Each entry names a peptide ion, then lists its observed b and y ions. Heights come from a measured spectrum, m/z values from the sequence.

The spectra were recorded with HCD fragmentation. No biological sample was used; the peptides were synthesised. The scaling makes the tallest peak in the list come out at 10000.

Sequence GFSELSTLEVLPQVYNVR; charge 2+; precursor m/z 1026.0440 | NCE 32
<peak mz="175.119" i="700"/> "y1"
<peak mz="205.097" i="600"/> "b2"
<peak mz="274.187" i="300"/> "y2"
<peak mz="292.129" i="600"/> "b3"
<peak mz="388.230" i="600"/> "y3"
<peak mz="421.172" i="700"/> "b4"
<peak mz="534.256" i="800"/> "b5"
<peak mz="551.294" i="1100"/> "y4"
<peak mz="621.288" i="200"/> "b6"
<peak mz="650.362" i="400"/> "y5"
<peak mz="722.336" i="200"/> "b7"
<peak mz="778.421" i="200"/> "y6"
<peak mz="835.420" i="100"/> "b8"
<peak mz="875.473" i="10000"/> "y7"
<peak mz="964.462" i="200"/> "b9"
<peak mz="988.557" i="3999"/> "y8"
<peak mz="1087.626" i="2700"/> "y9"
<peak mz="1216.668" i="3799"/> "y10"
<peak mz="1329.753" i="1600"/> "y11"
<peak mz="1430.800" i="1100"/> "y12"
<peak mz="1500.794" i="100"/> "b14"
<peak mz="1517.832" i="1600"/> "y13"
<peak mz="1630.916" i="300"/> "y14"

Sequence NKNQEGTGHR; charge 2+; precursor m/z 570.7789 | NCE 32
<peak mz="175.119" i="2900"/> "y1"
<peak mz="243.145" i="2200"/> "b2"
<peak mz="312.178" i="400"/> "y2"
<peak mz="357.188" i="1300"/> "b3"
<peak mz="369.199" i="800"/> "y3"
<peak mz="449.710" i="500"/> "y8++"
<peak mz="470.247" i="500"/> "y4"
<peak mz="485.247" i="200"/> "b4"
<peak mz="513.757" i="2700"/> "y9++"
<peak mz="527.268" i="3701"/> "y5"
<peak mz="614.289" i="400"/> "b5"
<peak mz="656.311" i="3101"/> "y6"
<peak mz="784.370" i="4800"/> "y7"
<peak mz="898.413" i="10000"/> "y8"
<peak mz="966.439" i="400"/> "b9"

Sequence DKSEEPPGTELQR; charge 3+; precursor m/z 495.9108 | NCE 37
<peak mz="175.119" i="5801"/> "y1"
<peak mz="244.129" i="2500"/> "b2"
<peak mz="295.127" i="500"/> "b5++"
<peak mz="303.178" i="2300"/> "y2"
<peak mz="323.680" i="100"/> "y5++"
<peak mz="331.161" i="1000"/> "b3"
<peak mz="343.653" i="400"/> "b6++"
<peak mz="400.717" i="3301"/> "y7++"
<peak mz="416.262" i="6099"/> "y3"
<peak mz="449.243" i="2700"/> "y8++"
<peak mz="460.204" i="1899"/> "b4"
<peak mz="545.304" i="4500"/> "y4"
<peak mz="589.246" i="6602"/> "b5"
<peak mz="646.352" i="3301"/> "y5"
<peak mz="686.299" i="1600"/> "b6"
<peak mz="703.373" i="9102"/> "y6"
<peak mz="800.426" i="10000"/> "y7"
<peak mz="840.373" i="500"/> "b8"
<peak mz="897.479" i="400"/> "y8"

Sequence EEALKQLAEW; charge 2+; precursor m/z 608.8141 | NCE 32
<peak mz="205.097" i="10000"/> "y1"
<peak mz="259.092" i="1801"/> "b2"
<peak mz="330.130" i="1801"/> "b3"
<peak mz="334.140" i="900"/> "y2"
<peak mz="405.177" i="400"/> "y3"
<peak mz="443.214" i="700"/> "b4"
<peak mz="571.309" i="600"/> "b5"
<peak mz="699.367" i="1300"/> "b6"
<peak mz="774.414" i="1801"/> "y6"
<peak mz="812.451" i="1100"/> "b7"
<peak mz="883.488" i="1700"/> "b8"
<peak mz="887.499" i="800"/> "y7"
<peak mz="958.536" i="1400"/> "y8"
<peak mz="1012.531" i="1500"/> "b9"

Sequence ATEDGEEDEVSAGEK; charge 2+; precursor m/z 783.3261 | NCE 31
<peak mz="147.113" i="1100"/> "y1"
<peak mz="173.092" i="5098"/> "b2"
<peak mz="276.155" i="500"/> "y2"
<peak mz="302.135" i="500"/> "b3"
<peak mz="333.177" i="3601"/> "y3"
<peak mz="404.214" i="3201"/> "y4"
<peak mz="417.162" i="2000"/> "b4"
<peak mz="474.183" i="600"/> "b5"
<peak mz="491.246" i="9800"/> "y5"
<peak mz="590.314" i="3601"/> "y6"
<peak mz="603.226" i="700"/> "b6"
<peak mz="697.284" i="900"/> "y13++"
<peak mz="719.357" i="3301"/> "y7"
<peak mz="732.268" i="400"/> "b7"
<peak mz="747.808" i="900"/> "y14++"
<peak mz="834.384" i="7100"/> "y8"
<peak mz="847.295" i="500"/> "b8"
<peak mz="963.427" i="10000"/> "y9"
<peak mz="976.338" i="500"/> "b9"
<peak mz="1092.469" i="2900"/> "y10"
<peak mz="1149.491" i="8599"/> "y11"
<peak mz="1264.518" i="8301"/> "y12"
<peak mz="1393.560" i="2700"/> "y13"

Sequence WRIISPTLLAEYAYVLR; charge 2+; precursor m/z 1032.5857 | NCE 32
<peak mz="175.119" i="10000"/> "y1"
<peak mz="343.188" i="10000"/> "b2"
<peak mz="784.435" i="5000"/> "y6"
<peak mz="1408.783" i="5000"/> "y12"

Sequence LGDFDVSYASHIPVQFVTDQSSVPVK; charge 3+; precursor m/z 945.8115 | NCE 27
<peak mz="147.113" i="1200"/> "y1"
<peak mz="171.113" i="900"/> "b2"
<peak mz="246.181" i="200"/> "y2"
<peak mz="286.140" i="3799"/> "b3"
<peak mz="343.234" i="10000"/> "y3"
<peak mz="433.208" i="800"/> "b4"
<peak mz="442.302" i="900"/> "y4"
<peak mz="480.753" i="200"/> "y9++"
<peak mz="529.334" i="700"/> "y5"
<peak mz="548.235" i="3201"/> "b5"
<peak mz="596.767" i="1700"/> "b11++"
<peak mz="616.366" i="1500"/> "y6"
<peak mz="647.304" i="2500"/> "b6"
<peak mz="653.309" i="800"/> "b12++"
<peak mz="667.851" i="600"/> "y12++"
<peak mz="701.836" i="500"/> "b13++"
<peak mz="734.336" i="600"/> "b7"
<peak mz="744.425" i="1500"/> "y7"
<peak mz="751.370" i="800"/> "b14++"
<peak mz="765.912" i="2700"/> "y14++"
<peak mz="815.399" i="2900"/> "b15++"
<peak mz="822.454" i="600"/> "y15++"
<peak mz="859.452" i="2900"/> "y8"
<peak mz="888.933" i="2500"/> "b16++"
<peak mz="890.983" i="600"/> "y16++"
<peak mz="897.399" i="400"/> "b8"
<peak mz="934.499" i="1500"/> "y17++"
<peak mz="938.467" i="700"/> "b17++"
<peak mz="960.500" i="8701"/> "y9"
<peak mz="968.436" i="300"/> "b9"
<peak mz="970.018" i="1400"/> "y18++"
<peak mz="988.991" i="300"/> "b18++"
<peak mz="1046.505" i="200"/> "b19++"
<peak mz="1051.549" i="1400"/> "y19++"
<peak mz="1059.568" i="3799"/> "y10"
<peak mz="1095.066" i="6499"/> "y20++"
<peak mz="1110.534" i="300"/> "b20++"
<peak mz="1144.600" i="2400"/> "y21++"
<peak mz="1154.050" i="300"/> "b21++"
<peak mz="1192.527" i="1899"/> "b11"
<peak mz="1197.566" i="200"/> "b22++"
<peak mz="1202.113" i="2700"/> "y22++"
<peak mz="1206.636" i="3601"/> "y11"
<peak mz="1247.100" i="200"/> "b23++"
<peak mz="1275.647" i="800"/> "y23++"
<peak mz="1305.611" i="3899"/> "b12"
<peak mz="1333.161" i="600"/> "y24++"
<peak mz="1334.695" i="1500"/> "y12"
<peak mz="1361.672" i="1000"/> "y25++"
<peak mz="1433.763" i="300"/> "y13"
<peak mz="1501.732" i="1200"/> "b14"
<peak mz="1530.816" i="5000"/> "y14"
<peak mz="1629.791" i="400"/> "b15"
<peak mz="1643.900" i="300"/> "y15"
<peak mz="1776.859" i="300"/> "b16"

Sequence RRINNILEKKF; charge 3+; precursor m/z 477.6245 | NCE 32
<peak mz="166.086" i="2400"/> "y1"
<peak mz="294.181" i="1400"/> "y2"
<peak mz="327.693" i="400"/> "b5++"
<peak mz="384.235" i="700"/> "b6++"
<peak mz="422.276" i="400"/> "y3"
<peak mz="440.777" i="1700"/> "b7++"
<peak mz="505.299" i="4399"/> "b8++"
<peak mz="569.346" i="10000"/> "b9++"
<peak mz="633.394" i="1200"/> "b10++"
<peak mz="664.403" i="200"/> "y5"
<peak mz="1009.590" i="300"/> "b8"

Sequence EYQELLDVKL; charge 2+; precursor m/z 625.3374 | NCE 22
<peak mz="132.102" i="3000"/> "y1"
<peak mz="260.197" i="8999"/> "y2"
<peak mz="293.113" i="1801"/> "b2"
<peak mz="359.265" i="3501"/> "y3"
<peak mz="421.172" i="1000"/> "b3"
<peak mz="474.292" i="10000"/> "y4"
<peak mz="479.284" i="3101"/> "y8++"
<peak mz="550.214" i="800"/> "b4"
<peak mz="559.790" i="2500"/> "b9++"
<peak mz="560.816" i="700"/> "y9++"
<peak mz="587.376" i="8301"/> "y5"
<peak mz="663.298" i="1600"/> "b5"
<peak mz="700.460" i="5200"/> "y6"
<peak mz="776.383" i="1700"/> "b6"
<peak mz="829.503" i="6699"/> "y7"
<peak mz="891.409" i="1700"/> "b7"
<peak mz="957.562" i="4900"/> "y8"
<peak mz="990.478" i="3601"/> "b8"
<peak mz="1118.573" i="1600"/> "b9"

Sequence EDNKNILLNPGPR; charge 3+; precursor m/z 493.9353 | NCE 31
<peak mz="175.119" i="500"/> "y1"
<peak mz="213.627" i="2300"/> "y4++"
<peak mz="245.077" i="100"/> "b2"
<peak mz="270.648" i="300"/> "y5++"
<peak mz="272.172" i="300"/> "y2"
<peak mz="329.193" i="1000"/> "y3"
<peak mz="357.674" i="200"/> "b6++"
<peak mz="414.217" i="100"/> "b7++"
<peak mz="426.246" i="10000"/> "y4"
<peak mz="487.215" i="300"/> "b4"
<peak mz="540.289" i="4600"/> "y5"
<peak mz="601.258" i="1100"/> "b5"
<peak mz="653.373" i="4600"/> "y6"
<peak mz="714.342" i="3301"/> "b6"
<peak mz="766.457" i="600"/> "y7"
<peak mz="827.426" i="1400"/> "b7"
<peak mz="940.510" i="300"/> "b8"

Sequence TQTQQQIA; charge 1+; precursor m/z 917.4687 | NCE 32
<peak mz="230.114" i="10000"/> "b2"
<peak mz="331.161" i="1801"/> "b3"
<peak mz="459.220" i="2200"/> "b4"
<peak mz="587.278" i="3601"/> "b5"
<peak mz="715.337" i="2700"/> "b6"
<peak mz="828.421" i="1300"/> "b7"

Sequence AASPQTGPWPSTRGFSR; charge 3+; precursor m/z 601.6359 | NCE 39
<peak mz="143.081" i="2200"/> "b2"
<peak mz="175.119" i="3301"/> "y1"
<peak mz="230.114" i="1100"/> "b3"
<peak mz="327.166" i="900"/> "b4"
<peak mz="362.198" i="200"/> "y6++"
<peak mz="405.714" i="200"/> "y7++"
<peak mz="454.241" i="3899"/> "y8++"
<peak mz="466.241" i="700"/> "y4"
<peak mz="547.281" i="800"/> "y9++"
<peak mz="595.807" i="3000"/> "y10++"
<peak mz="624.318" i="6001"/> "y11++"
<peak mz="674.841" i="10000"/> "y12++"
<peak mz="738.871" i="3799"/> "y13++"
<peak mz="787.397" i="3101"/> "y14++"
<peak mz="830.913" i="800"/> "y15++"
<peak mz="907.474" i="700"/> "y8"